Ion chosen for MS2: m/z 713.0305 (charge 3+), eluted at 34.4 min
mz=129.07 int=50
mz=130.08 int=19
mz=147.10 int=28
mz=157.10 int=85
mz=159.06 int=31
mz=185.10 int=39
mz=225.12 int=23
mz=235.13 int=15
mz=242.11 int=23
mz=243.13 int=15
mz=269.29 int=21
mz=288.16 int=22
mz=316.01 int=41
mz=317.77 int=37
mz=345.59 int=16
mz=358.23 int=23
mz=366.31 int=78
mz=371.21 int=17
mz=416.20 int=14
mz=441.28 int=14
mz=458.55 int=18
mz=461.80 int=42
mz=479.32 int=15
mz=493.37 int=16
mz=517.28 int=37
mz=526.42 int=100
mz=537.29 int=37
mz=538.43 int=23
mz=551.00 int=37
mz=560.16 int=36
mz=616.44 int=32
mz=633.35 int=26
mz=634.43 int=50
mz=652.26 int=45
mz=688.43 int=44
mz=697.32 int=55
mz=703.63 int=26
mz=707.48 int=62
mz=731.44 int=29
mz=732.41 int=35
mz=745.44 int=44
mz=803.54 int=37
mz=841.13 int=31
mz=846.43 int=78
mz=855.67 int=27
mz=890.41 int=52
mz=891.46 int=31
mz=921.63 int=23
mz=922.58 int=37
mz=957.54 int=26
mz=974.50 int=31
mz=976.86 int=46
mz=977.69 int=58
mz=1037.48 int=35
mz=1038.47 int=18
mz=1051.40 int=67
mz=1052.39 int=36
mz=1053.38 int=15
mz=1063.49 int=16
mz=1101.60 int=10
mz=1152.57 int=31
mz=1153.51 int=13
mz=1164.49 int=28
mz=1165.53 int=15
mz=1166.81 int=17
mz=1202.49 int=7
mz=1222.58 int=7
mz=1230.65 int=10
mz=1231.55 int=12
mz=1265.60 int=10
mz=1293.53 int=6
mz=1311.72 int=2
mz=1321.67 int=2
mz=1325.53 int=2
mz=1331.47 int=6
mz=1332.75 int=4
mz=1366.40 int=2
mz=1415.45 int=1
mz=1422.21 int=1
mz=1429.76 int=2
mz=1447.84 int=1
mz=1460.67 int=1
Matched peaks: 129.07 [y1-18], 147.10 [y1], 157.10 [a2], 185.10 [b2], 242.11 [b3], 493.37 [b10^2], 551.00 [b11^2], 633.35 [y6 or y12^2], 697.32 [y13^2], 703.63 [b14^2], 732.41 [y7], 803.54 [y8], 841.13 [y16^2], 890.41 [y9], 891.46 [y9 iso1], 976.86 [y19^2], 1037.48 [y10], 1038.47 [y10 iso1], 1152.57 [y11], 1153.51 [y11 iso1], 1265.60 [y12]
Putative IDs:
1) AIGSKDDGKLDFSAVENGSVK - 0.99
Formula: C91H149N25O34
Calculated mass: 2136.0699 Da
Matched intensity: 32%
Bonds covered: 11 of 20
Protein match: Serine/threonine-protein kinase VRK1 (Vrk1, Q80X41)
Location: 330-350

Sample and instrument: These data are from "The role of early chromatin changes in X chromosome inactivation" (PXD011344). This sample is of Mus musculus origin. Sample conditions: strain: TX1072 female embryonic stem cell line or derived clone; material: embryonic stem cell nuclear extract; extract: anti-FLAG immunoprecipitation, on-bead digest. Digestion enzyme: trypsin. Acquisition details: instrument Orbitrap Fusion, fragmentation HCD. Fragment tolerance: 0.5 m/z.